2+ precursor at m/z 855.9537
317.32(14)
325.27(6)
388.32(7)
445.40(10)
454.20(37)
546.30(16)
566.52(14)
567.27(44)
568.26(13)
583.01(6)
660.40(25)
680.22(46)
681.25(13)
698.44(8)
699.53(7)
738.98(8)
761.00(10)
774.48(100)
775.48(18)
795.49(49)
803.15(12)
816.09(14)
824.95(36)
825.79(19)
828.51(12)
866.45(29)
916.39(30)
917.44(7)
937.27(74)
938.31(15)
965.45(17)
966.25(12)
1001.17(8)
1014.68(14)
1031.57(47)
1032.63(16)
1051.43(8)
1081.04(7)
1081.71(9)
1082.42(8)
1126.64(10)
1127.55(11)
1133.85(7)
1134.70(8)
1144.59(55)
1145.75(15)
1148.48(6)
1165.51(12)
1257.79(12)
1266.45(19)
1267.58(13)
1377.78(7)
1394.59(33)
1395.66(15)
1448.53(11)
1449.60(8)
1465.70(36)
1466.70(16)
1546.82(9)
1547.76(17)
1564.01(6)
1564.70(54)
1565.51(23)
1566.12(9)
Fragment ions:
| m/z | ion |
|---|---|
| 317.32 | y3 |
| 388.32 | y4 |
| 445.40 | y5 |
| 546.30 | y6 |
| 660.40 | y7 |
| 774.48 | y8 |
| 916.39 | y10 |
| 1031.57 | y11 |
| 1144.59 | y12 |
| 1257.79 | y13 |
| 325.27 | b3 |
| 454.20 | b4 |
| 567.27 | b5 |
| 680.22 | b6 |
| 795.49 | b7 |
| 866.45 | b8 |
| 937.27 | b9 |
| 1051.43 | b10 |
| 1165.51 | b11 |
| 1266.45 | b12 |
| 1394.59 | b14 |
| 1465.70 | b15 |
| 1564.70 | b16 |
| 1126.64 | y12-H2O |
| 1127.55 | y12-NH3 |
| 1148.48 | b11-NH3 |
| 1377.78 | b14-NH3 |
| 1448.53 | b15-NH3 |
| 1546.82 | b16-H2O |
| 1547.76 | b16-NH3 |
| 568.26 | b5 M+1 |
| 681.25 | b6 M+1 |
| 775.48 | y8 M+1 |
| 917.44 | y10 M+1 |
| 938.31 | b9 M+1 |
| 1032.63 | y11 M+1 |
| 1145.75 | y12 M+1 |
| 1267.58 | b12 M+1 |
| 1395.66 | b14 M+1 |
| 1449.60 | b15-NH3 M+1 |
| 1466.70 | b15 M+1 |
| 1565.51 | b16 M+1 |
Leading candidate: (+26.02)-LANEILDAANNTGAAVK
Confidence: 90%
Alternatives: n/a
Monoisotopic mass: 1709.8948 Da; Error: -1.1 ppm; Intensity explained: 80%; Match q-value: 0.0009; Source protein: Small ribosomal subunit protein uS7 (rpsG, P21469); Protein's organism: Bacillus subtilis; Residues the ladder does not order: L1-N3

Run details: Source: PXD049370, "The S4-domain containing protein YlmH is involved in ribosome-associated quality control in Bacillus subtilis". The sample originates from Bacillus subtilis subsp. subtilis str. 168. The sample: strain: 168; material: cells; medium: LB; extract: anti-FLAG affinity pull-down, in-gel tryptic digest. Proteins were cut into peptides with trypsin. The experiment used Q Exactive Plus as its mass spectrometer. The fragment scans are low resolution (about ±0.5 m/z).